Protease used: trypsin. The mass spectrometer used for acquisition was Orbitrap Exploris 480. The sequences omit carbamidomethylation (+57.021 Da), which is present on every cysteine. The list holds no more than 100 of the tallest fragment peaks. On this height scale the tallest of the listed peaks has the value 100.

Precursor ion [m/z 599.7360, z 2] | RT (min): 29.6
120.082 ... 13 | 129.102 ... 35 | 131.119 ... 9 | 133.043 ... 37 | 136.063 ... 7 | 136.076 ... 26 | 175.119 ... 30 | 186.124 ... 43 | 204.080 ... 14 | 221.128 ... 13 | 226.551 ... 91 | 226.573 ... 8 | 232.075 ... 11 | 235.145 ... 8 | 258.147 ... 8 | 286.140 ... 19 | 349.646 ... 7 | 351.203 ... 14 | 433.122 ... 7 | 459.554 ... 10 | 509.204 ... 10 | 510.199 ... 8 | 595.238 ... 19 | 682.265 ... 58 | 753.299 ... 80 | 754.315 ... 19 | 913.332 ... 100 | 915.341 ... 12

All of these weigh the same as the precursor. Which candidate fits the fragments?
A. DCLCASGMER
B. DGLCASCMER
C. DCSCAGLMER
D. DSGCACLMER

Answer: B, DGLCASCMER.

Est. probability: 99%
Assignments:
y1 175.12
y4 595.24
y5 682.27
y6 753.30
y7 913.33
b3 286.14
a3 258.15
int. CA-CO 204.08
int. CA 232.08
immonium C(cam) 133.04